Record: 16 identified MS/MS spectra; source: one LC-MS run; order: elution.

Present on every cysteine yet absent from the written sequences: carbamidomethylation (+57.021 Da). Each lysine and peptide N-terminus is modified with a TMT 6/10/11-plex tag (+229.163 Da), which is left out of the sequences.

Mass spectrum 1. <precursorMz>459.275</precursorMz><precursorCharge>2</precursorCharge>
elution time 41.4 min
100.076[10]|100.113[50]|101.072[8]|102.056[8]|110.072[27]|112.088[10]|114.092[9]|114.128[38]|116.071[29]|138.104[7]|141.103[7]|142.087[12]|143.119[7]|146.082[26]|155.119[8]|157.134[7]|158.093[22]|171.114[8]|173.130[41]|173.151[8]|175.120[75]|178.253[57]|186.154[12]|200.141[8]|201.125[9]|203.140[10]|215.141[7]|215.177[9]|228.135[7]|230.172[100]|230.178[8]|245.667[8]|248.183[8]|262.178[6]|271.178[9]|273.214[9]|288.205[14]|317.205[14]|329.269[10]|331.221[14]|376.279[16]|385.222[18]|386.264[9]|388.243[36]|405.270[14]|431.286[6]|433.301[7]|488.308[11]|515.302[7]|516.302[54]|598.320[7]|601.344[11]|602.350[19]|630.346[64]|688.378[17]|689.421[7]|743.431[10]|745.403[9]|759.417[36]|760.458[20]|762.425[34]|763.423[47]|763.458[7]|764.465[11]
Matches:
1. SAAGNLR [good]
Modified residues: only the fixed ones
Bond coverage: 5 of 6
Taxon: Desulfitobacterium hafniense
Assigned peaks: 175.120 -> y(1); 288.205 -> y(2); 601.344 -> y(6); 317.205 -> b(1); 388.243 -> b(2); 516.302 -> b(4); 630.346 -> b(5); 743.431 -> b(6); 158.093 -> y(1)-NH3; 271.178 -> y(2)-NH3; 385.222 -> y(3)-NH3; 431.286 -> a(3); 488.308 -> a(4); 602.350 -> a(5); 112.088 -> immonium R-NH3; 230.172 -> cleaved tag

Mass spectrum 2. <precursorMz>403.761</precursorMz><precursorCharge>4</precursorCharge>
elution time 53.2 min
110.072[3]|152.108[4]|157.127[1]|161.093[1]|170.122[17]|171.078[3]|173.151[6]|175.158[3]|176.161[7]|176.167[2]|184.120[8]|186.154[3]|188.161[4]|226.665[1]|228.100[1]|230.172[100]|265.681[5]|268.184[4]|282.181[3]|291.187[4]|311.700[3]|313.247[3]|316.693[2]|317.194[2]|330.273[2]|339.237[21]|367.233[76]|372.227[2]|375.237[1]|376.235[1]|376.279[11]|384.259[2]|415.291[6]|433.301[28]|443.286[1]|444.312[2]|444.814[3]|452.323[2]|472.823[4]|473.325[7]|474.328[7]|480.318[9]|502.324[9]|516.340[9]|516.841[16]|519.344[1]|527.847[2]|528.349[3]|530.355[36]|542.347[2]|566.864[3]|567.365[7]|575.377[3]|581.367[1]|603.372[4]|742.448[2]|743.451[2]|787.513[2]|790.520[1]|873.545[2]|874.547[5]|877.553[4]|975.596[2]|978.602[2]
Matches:
1. HLTSGKPGK [firm]
Modified residues: only the fixed ones
Bond coverage: 8 of 8
Taxon: Desulfitobacterium hafniense
Assigned peaks: 376.279 -> y(1); 433.301 -> y(2); 530.355 -> y(3); 265.681 -> y(3)^2; 444.312 -> y(4)^2; 472.823 -> y(5)^2; 516.340 -> y(6)^2; 566.864 -> y(7)^2; 367.233 -> b(1); 184.120 -> b(1)^2; 480.318 -> b(2); 581.367 -> b(3); 291.187 -> b(3)^2; 415.291 -> y(2)-H2O; 282.181 -> b(3)-H2O^2; 339.237 -> a(1); 452.323 -> a(2); 502.324 -> int. SGK; 603.372 -> int. TSGK; 110.072 -> immonium H; 230.172 -> cleaved tag

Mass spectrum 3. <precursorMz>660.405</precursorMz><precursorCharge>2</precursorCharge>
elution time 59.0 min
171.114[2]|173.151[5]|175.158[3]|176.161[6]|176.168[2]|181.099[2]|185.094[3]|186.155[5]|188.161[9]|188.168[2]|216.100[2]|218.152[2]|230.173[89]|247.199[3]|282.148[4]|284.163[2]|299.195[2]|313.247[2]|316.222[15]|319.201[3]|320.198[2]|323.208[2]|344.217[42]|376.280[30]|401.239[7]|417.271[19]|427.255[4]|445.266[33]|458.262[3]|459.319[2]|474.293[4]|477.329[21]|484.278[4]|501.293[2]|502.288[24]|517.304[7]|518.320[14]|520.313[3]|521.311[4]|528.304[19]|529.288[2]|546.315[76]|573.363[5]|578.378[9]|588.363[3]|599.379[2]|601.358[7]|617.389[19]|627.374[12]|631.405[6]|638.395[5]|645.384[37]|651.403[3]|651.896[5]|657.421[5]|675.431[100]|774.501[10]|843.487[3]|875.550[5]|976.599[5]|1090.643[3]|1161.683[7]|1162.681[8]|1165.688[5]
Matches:
1. NTTVPTTK [firm]
Modified residues: only the fixed ones
Bond coverage: 7 of 7
Taxon: Desulfitobacterium hafniense
Assigned peaks: 376.280 -> y(1); 477.329 -> y(2); 578.378 -> y(3); 675.431 -> y(4); 774.501 -> y(5); 875.550 -> y(6); 976.599 -> y(7); 344.217 -> b(1); 445.266 -> b(2); 546.315 -> b(3); 645.384 -> b(4); 843.487 -> b(6); 459.319 -> y(2)-H2O; 657.421 -> y(4)-H2O; 427.255 -> b(2)-H2O; 528.304 -> b(3)-H2O; 529.288 -> b(3)-NH3; 627.374 -> b(4)-H2O; 316.222 -> a(1); 417.271 -> a(2); 518.320 -> a(3); 617.389 -> a(4); 651.403 -> prec-H2O^2; 651.896 -> prec-NH3^2; 230.173 -> cleaved tag

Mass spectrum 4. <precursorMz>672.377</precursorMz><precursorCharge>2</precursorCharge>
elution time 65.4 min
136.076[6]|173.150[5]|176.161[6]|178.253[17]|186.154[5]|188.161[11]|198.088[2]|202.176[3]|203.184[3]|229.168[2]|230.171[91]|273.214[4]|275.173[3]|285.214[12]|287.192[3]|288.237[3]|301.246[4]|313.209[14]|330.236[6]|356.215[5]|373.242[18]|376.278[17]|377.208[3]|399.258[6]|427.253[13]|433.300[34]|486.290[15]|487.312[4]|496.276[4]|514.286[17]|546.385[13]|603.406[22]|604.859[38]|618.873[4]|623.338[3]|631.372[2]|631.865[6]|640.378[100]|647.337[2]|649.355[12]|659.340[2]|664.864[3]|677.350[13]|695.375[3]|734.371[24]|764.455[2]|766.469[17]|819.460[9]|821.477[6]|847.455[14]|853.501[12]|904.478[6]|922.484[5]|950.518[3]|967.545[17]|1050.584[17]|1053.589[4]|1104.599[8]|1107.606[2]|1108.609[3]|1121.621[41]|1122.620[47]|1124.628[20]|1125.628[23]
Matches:
1. M[+15.9949]NSYGLGK [firm]
Modified residues: oxidation on M1
Bond coverage: 7 of 7
Taxon: Desulfitobacterium hafniense
Assigned peaks: 376.278 -> y(1); 433.300 -> y(2); 546.385 -> y(3); 603.406 -> y(4); 766.469 -> y(5); 853.501 -> y(6); 427.253 -> y(6)^2; 967.545 -> y(7); 377.208 -> b(1); 950.518 -> y(7)-NH3; 514.286 -> b(3)-CH4SO; 677.350 -> b(4)-CH4SO; 734.371 -> b(5)-CH4SO; 847.455 -> b(6)-CH4SO; 904.478 -> b(7)-CH4SO; 640.378 -> prec-CH4SO^2; 136.076 -> immonium Y; 230.171 -> cleaved tag

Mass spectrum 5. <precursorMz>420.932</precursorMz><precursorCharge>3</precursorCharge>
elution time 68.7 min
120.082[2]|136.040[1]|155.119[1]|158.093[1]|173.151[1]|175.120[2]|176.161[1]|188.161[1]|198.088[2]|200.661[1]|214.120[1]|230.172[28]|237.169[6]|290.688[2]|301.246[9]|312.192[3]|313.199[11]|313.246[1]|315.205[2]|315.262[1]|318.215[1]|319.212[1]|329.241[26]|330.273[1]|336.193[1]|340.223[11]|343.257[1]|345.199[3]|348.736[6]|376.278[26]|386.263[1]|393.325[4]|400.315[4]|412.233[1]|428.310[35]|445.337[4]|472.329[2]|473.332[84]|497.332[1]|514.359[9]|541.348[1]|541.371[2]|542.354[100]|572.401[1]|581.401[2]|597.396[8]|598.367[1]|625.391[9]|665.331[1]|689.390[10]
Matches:
1. VVNM[+15.9949]VPK [firm]
Modified residues: oxidation on M4
Bond coverage: 6 of 6
Taxon: Desulfitobacterium hafniense
Assigned peaks: 376.278 -> y(1); 473.332 -> y(2); 237.169 -> y(2)^2; 572.401 -> y(3); 329.241 -> b(1); 428.310 -> b(2); 542.354 -> b(3); 689.390 -> b(4); 625.391 -> b(4)-CH4SO; 301.246 -> a(1); 400.315 -> a(2); 514.359 -> a(3); 214.120 -> int. VN; 230.172 -> cleaved tag

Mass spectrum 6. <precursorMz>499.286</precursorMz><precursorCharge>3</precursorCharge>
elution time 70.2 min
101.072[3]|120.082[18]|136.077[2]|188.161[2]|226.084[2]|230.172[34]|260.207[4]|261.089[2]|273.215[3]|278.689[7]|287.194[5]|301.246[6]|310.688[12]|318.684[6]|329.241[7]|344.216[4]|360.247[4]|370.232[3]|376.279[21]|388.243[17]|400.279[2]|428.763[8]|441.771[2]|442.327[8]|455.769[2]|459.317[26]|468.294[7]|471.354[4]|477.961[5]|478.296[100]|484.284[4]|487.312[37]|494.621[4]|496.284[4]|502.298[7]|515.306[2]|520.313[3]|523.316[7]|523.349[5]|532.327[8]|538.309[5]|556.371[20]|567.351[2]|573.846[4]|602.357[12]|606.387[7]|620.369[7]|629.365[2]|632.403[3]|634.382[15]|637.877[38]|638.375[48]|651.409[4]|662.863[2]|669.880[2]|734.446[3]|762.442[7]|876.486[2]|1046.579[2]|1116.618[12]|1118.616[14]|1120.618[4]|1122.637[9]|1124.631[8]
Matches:
1. GTVFQNPM[+15.9949]K [firm]
Modified residues: oxidation on M8
Bond coverage: 8 of 8
Taxon: Desulfitobacterium hafniense
Assigned peaks: 376.279 -> y(1); 523.316 -> y(2); 620.369 -> y(3); 310.688 -> y(3)^2; 287.194 -> b(1); 388.243 -> b(2); 487.312 -> b(3); 634.382 -> b(4); 762.442 -> b(5); 876.486 -> b(6); 556.371 -> y(3)-CH4SO; 602.357 -> y(3)-H2O; 278.689 -> y(3)-CH4SO^2; 370.232 -> b(2)-H2O; 360.247 -> a(2); 459.317 -> a(3); 606.387 -> a(4); 734.446 -> a(5); 101.072 -> immonium Q; 120.082 -> immonium F; 230.172 -> cleaved tag

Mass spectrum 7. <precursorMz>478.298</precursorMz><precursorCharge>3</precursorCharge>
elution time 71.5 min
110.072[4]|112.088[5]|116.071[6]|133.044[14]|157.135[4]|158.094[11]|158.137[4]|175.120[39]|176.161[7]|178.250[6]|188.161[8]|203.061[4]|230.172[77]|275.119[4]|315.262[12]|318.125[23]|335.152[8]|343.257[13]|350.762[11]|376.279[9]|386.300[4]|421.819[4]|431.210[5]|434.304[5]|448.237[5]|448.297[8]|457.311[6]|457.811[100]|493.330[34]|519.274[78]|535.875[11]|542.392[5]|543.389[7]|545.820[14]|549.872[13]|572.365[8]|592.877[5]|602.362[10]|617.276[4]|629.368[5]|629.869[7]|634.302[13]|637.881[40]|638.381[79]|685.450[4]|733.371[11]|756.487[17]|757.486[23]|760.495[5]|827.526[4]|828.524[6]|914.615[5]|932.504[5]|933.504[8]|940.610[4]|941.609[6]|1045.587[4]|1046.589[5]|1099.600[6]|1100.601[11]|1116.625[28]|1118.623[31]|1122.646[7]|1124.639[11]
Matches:
1. IKVDALCR [firm]
Modified residues: only the fixed ones
Bond coverage: 7 of 7
Taxon: Desulfitobacterium hafniense
Assigned peaks: 175.120 -> y(1); 335.152 -> y(2); 448.237 -> y(3); 519.274 -> y(4); 634.302 -> y(5); 733.371 -> y(6); 545.820 -> y(7)^2; 343.257 -> b(1); 350.762 -> b(2)^2; 914.615 -> b(4); 457.811 -> b(4)^2; 493.330 -> b(5)^2; 549.872 -> b(6)^2; 158.094 -> y(1)-NH3; 318.125 -> y(2)-NH3; 431.210 -> y(3)-NH3; 617.276 -> y(5)-NH3; 315.262 -> a(1); 572.365 -> int. KVD; 112.088 -> immonium R-NH3; 133.044 -> immonium C(cam); 230.172 -> cleaved tag

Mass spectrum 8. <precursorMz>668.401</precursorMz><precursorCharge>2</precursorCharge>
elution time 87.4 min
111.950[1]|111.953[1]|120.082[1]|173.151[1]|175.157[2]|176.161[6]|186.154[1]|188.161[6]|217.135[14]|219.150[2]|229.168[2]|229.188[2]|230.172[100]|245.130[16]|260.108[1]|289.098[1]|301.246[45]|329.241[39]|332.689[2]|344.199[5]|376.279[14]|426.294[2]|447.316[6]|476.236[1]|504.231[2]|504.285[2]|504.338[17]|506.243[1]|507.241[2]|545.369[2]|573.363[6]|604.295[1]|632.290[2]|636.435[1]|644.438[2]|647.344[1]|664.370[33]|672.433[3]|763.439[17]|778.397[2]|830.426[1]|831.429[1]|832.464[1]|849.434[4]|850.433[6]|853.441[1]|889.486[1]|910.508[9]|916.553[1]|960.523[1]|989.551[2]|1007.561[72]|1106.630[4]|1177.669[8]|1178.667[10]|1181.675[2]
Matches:
1. VPFVCGAK [firm]
Modified residues: only the fixed ones
Bond coverage: 7 of 7
Taxon: Desulfitobacterium hafniense
Assigned peaks: 376.279 -> y(1); 447.316 -> y(2); 504.338 -> y(3); 664.370 -> y(4); 332.689 -> y(4)^2; 763.439 -> y(5); 910.508 -> y(6); 1007.561 -> y(7); 504.285 -> y(7)^2; 329.241 -> b(1); 426.294 -> b(2); 573.363 -> b(3); 672.433 -> b(4); 832.464 -> b(5); 889.486 -> b(6); 960.523 -> b(7); 647.344 -> y(4)-NH3; 301.246 -> a(1); 545.369 -> a(3); 644.438 -> a(4); 217.135 -> int. PF-CO; 245.130 -> int. PF; 260.108 -> int. VC; 289.098 -> int. CGA; 344.199 -> int. PFV; 504.231 -> int. PFVC; 632.290 -> int. PFVCGA; 120.082 -> immonium F; 230.172 -> cleaved tag

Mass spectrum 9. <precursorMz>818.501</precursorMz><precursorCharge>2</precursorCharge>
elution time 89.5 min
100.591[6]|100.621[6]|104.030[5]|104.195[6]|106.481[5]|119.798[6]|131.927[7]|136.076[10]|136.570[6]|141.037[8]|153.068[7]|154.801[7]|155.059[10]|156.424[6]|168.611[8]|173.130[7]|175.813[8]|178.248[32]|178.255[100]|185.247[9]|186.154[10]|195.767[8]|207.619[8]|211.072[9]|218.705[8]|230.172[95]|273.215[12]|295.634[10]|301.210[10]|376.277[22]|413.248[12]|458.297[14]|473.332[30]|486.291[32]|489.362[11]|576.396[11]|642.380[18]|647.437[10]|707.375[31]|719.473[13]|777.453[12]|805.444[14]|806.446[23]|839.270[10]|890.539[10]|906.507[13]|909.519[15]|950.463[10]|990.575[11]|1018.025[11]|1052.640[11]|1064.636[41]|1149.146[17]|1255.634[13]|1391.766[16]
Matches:
1. AGQVGYIAASIK [firm]
Modified residues: only the fixed ones
Bond coverage: 8 of 11
Taxon: Desulfitobacterium hafniense
Assigned peaks: 376.277 -> y(1); 489.362 -> y(2); 576.396 -> y(3); 647.437 -> y(4); 301.210 -> b(1); 486.291 -> b(3); 642.380 -> b(5); 805.444 -> b(6); 273.215 -> a(1); 458.297 -> a(3); 777.453 -> a(6); 136.076 -> immonium Y; 230.172 -> cleaved tag

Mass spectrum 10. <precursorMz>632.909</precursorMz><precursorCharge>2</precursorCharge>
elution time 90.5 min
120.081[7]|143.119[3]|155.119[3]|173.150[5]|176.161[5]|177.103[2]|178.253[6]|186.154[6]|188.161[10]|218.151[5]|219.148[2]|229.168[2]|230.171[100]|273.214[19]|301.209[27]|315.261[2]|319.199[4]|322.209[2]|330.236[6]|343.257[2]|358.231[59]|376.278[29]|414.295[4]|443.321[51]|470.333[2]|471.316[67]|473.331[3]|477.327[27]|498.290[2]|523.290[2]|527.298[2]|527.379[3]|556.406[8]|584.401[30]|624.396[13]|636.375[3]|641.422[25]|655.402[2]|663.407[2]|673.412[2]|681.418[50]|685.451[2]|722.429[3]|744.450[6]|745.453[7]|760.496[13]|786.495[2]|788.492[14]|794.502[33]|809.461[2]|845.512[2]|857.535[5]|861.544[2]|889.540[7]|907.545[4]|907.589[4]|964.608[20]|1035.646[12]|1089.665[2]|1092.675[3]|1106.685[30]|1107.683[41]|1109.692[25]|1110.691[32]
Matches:
1. AGIIGFTK [firm]
Modified residues: only the fixed ones
Bond coverage: 7 of 7
Taxon: Desulfitobacterium hafniense
Assigned peaks: 376.278 -> y(1); 477.327 -> y(2); 624.396 -> y(3); 681.418 -> y(4); 794.502 -> y(5); 907.589 -> y(6); 964.608 -> y(7); 301.209 -> b(1); 358.231 -> b(2); 471.316 -> b(3); 584.401 -> b(4); 641.422 -> b(5); 788.492 -> b(6); 889.540 -> b(7); 663.407 -> y(4)-H2O; 273.214 -> a(1); 330.236 -> a(2); 443.321 -> a(3); 556.406 -> a(4); 760.496 -> a(6); 861.544 -> a(7); 120.081 -> immonium F; 230.171 -> cleaved tag

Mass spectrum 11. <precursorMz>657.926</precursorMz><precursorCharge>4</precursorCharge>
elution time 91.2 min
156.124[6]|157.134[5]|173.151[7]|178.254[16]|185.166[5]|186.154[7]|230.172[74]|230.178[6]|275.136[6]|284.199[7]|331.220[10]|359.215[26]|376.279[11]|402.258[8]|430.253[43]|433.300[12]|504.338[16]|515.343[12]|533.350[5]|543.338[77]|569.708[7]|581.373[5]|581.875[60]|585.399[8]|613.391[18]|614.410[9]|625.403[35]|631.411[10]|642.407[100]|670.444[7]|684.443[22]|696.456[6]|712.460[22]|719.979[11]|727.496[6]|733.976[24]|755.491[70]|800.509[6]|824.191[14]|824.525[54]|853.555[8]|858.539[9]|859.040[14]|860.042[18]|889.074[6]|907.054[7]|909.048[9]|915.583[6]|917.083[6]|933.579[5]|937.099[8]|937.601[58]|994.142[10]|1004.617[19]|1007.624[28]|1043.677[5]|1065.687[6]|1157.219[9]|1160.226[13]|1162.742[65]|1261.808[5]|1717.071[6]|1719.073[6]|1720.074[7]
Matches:
1. EAIVIPASKVPGFKAGK [firm]
Modified residues: only the fixed ones
Bond coverage: 13 of 16
Taxon: Desulfitobacterium hafniense
Assigned peaks: 376.279 -> y(1); 433.300 -> y(2); 504.338 -> y(3); 1065.687 -> y(6); 533.350 -> y(6)^2; 1162.742 -> y(7); 581.875 -> y(7)^2; 1261.808 -> y(8); 631.411 -> y(8)^2; 853.555 -> y(10)^2; 889.074 -> y(11)^2; 937.601 -> y(12)^2; 625.403 -> y(12)^3; 994.142 -> y(13)^2; 1043.677 -> y(14)^2; 359.215 -> b(1); 430.253 -> b(2); 543.338 -> b(3); 642.407 -> b(4); 755.491 -> b(5); 684.443 -> b(9)^2; 733.976 -> b(10)^2; 331.220 -> a(1); 402.258 -> a(2); 515.343 -> a(3); 614.410 -> a(4); 727.496 -> a(5); 284.199 -> int. AIV; 613.391 -> int. PASK; 712.460 -> int. PASKV; 230.172 -> cleaved tag

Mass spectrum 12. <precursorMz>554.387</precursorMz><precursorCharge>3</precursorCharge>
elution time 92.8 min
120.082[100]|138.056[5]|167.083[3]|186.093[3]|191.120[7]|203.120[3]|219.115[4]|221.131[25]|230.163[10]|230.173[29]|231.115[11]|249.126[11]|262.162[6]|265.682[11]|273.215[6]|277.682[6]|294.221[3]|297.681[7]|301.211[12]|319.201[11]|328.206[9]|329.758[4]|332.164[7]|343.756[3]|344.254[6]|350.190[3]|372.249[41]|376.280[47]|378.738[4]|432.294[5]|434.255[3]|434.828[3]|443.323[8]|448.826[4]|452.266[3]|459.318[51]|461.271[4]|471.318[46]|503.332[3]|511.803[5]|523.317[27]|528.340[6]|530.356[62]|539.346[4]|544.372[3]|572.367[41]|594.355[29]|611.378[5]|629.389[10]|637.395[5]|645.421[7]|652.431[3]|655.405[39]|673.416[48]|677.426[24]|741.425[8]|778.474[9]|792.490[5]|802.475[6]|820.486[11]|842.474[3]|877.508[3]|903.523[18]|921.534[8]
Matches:
1. KVPLIIYK [good]
Modified residues: only the fixed ones
Bond coverage: 6 of 7
Taxon: Desulfitobacterium hafniense
Assigned peaks: 376.280 -> y(1); 539.346 -> y(2); 652.431 -> y(3); 294.221 -> b(1)^2; 343.756 -> b(2)^2; 448.826 -> b(4)^2; 230.173 -> cleaved tag

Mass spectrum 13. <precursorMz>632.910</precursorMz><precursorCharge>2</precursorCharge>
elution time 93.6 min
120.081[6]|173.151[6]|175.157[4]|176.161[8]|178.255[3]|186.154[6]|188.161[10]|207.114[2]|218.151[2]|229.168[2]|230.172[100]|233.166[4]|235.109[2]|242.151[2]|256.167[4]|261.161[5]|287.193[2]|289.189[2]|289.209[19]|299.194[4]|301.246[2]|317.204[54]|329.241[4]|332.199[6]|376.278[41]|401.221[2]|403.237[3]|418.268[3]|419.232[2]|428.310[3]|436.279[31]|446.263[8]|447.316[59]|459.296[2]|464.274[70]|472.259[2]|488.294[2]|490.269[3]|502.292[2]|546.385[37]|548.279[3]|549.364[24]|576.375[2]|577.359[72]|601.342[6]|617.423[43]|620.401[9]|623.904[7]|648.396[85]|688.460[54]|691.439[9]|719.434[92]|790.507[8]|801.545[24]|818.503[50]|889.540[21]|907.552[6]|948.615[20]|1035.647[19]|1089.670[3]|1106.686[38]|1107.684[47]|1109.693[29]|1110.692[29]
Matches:
1. SFLAAVAK [firm]
Modified residues: only the fixed ones
Bond coverage: 7 of 7
Taxon: Desulfitobacterium hafniense
Assigned peaks: 376.278 -> y(1); 447.316 -> y(2); 546.385 -> y(3); 617.423 -> y(4); 688.460 -> y(5); 801.545 -> y(6); 948.615 -> y(7); 317.204 -> b(1); 464.274 -> b(2); 577.359 -> b(3); 648.396 -> b(4); 719.434 -> b(5); 818.503 -> b(6); 889.540 -> b(7); 446.263 -> b(2)-H2O; 289.209 -> a(1); 436.279 -> a(2); 549.364 -> a(3); 620.401 -> a(4); 691.439 -> a(5); 790.507 -> a(6); 623.904 -> prec-H2O^2; 233.166 -> int. FL-CO; 242.151 -> int. AAV; 256.167 -> int. LAA; 261.161 -> int. FL; 332.199 -> int. FLA; 403.237 -> int. FLAA; 120.081 -> immonium F; 230.172 -> cleaved tag

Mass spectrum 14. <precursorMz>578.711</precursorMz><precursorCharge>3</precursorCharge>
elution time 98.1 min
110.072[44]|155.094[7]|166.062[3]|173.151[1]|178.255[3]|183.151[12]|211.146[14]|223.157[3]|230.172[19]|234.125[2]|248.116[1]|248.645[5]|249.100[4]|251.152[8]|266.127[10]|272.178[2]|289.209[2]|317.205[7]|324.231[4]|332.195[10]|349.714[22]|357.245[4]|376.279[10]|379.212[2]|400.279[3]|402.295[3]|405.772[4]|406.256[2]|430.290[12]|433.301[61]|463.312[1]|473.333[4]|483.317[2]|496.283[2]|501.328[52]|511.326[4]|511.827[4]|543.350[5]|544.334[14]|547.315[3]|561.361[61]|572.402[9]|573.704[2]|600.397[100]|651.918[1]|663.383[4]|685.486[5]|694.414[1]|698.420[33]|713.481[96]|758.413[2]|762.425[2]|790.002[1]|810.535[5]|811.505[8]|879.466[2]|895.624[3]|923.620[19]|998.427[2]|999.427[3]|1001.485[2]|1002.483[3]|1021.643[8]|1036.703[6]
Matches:
1. SLAVIPLLHQGK [firm]
Modified residues: only the fixed ones
Bond coverage: 11 of 11
Taxon: Desulfitobacterium hafniense
Assigned peaks: 376.279 -> y(1); 433.301 -> y(2); 561.361 -> y(3); 698.420 -> y(4); 349.714 -> y(4)^2; 811.505 -> y(5); 406.256 -> y(5)^2; 1021.643 -> y(7); 511.326 -> y(7)^2; 317.205 -> b(1); 430.290 -> b(2); 501.328 -> b(3); 600.397 -> b(4); 713.481 -> b(5); 810.535 -> b(6); 923.620 -> b(7); 1036.703 -> b(8); 543.350 -> y(3)-H2O; 544.334 -> y(3)-NH3; 483.317 -> b(3)-H2O; 289.209 -> a(1); 402.295 -> a(2); 473.333 -> a(3); 572.402 -> a(4); 685.486 -> a(5); 895.624 -> a(7); 183.151 -> int. IP-CO; 211.146 -> int. IP; 223.157 -> int. LH-CO; 251.152 -> int. LH; 266.127 -> int. HQ; 324.231 -> int. IPL; 379.212 -> int. LHQ; 110.072 -> immonium H; 230.172 -> cleaved tag; 511.827 -> y(7)^2+i

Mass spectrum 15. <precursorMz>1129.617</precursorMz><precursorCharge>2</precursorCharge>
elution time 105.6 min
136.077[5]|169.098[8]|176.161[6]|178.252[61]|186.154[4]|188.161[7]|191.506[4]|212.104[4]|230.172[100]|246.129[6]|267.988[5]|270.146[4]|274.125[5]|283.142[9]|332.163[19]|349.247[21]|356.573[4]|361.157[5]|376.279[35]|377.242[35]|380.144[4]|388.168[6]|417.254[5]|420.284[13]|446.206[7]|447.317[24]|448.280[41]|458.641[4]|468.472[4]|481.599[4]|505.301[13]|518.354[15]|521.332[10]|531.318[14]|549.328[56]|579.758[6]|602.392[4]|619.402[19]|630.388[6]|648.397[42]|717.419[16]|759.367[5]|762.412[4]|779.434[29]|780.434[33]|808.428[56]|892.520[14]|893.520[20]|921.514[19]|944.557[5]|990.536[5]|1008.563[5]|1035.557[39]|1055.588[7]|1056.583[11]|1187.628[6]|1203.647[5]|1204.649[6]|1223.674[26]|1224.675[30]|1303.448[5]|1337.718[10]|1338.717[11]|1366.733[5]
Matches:
1. FATVCINPAYICTAAK [firm]
Modified residues: only the fixed ones
Bond coverage: 14 of 15
Taxon: Desulfitobacterium hafniense
Assigned peaks: 376.279 -> y(1); 447.317 -> y(2); 518.354 -> y(3); 619.402 -> y(4); 779.434 -> y(5); 892.520 -> y(6); 1055.588 -> y(7); 1223.674 -> y(9); 1337.718 -> y(10); 377.242 -> b(1); 448.280 -> b(2); 549.328 -> b(3); 648.397 -> b(4); 808.428 -> b(5); 921.514 -> b(6); 1035.557 -> b(7); 1203.647 -> b(9); 762.412 -> y(5)-NH3; 531.318 -> b(3)-H2O; 630.388 -> b(4)-H2O; 349.247 -> a(1); 420.284 -> a(2); 521.332 -> a(3); 780.434 -> a(5); 893.520 -> a(6); 169.098 -> int. PA; 212.104 -> int. NP; 246.129 -> int. CI-CO; 274.125 -> int. CI; 283.142 -> int. NPA; 332.163 -> int. PAY; 361.157 -> int. TVC; 388.168 -> int. CIN; 446.206 -> int. NPAY; 136.077 -> immonium Y; 230.172 -> cleaved tag; 1204.649 -> b(9)+i; 1224.675 -> y(9)+i; 1338.717 -> y(10)+i

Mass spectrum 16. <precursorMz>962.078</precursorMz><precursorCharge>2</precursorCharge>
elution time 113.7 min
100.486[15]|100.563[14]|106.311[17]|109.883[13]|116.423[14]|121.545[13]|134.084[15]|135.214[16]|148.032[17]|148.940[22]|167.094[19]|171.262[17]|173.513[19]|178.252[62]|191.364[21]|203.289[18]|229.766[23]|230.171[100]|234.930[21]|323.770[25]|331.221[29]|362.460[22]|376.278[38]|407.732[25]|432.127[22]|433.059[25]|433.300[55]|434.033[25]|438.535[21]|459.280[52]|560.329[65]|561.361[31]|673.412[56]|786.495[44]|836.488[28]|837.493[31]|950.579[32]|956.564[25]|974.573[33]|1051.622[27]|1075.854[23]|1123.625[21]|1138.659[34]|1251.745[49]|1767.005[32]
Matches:
1. TQTILSTLFQQGK [firm]
Modified residues: only the fixed ones
Bond coverage: 10 of 12
Taxon: Desulfitobacterium hafniense
Assigned peaks: 376.278 -> y(1); 433.300 -> y(2); 561.361 -> y(3); 836.488 -> y(5); 331.221 -> b(1); 459.280 -> b(2); 560.329 -> b(3); 673.412 -> b(4); 786.495 -> b(5); 974.573 -> b(7); 956.564 -> b(7)-H2O; 230.171 -> cleaved tag

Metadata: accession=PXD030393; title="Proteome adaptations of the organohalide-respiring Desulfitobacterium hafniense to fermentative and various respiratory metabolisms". The sample under study is from Desulfitobacterium hafniense DCB-2. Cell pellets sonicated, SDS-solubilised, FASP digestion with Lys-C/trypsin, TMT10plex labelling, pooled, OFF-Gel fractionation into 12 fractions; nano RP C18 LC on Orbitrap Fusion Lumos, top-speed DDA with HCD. The sample: strain: DCB-2; material: cells; extract: OFF-Gel peptide fraction; fraction: 12. Digestion of the proteins employed trypsin. Which instrument and fragmentation? Orbitrap Fusion Lumos and HCD.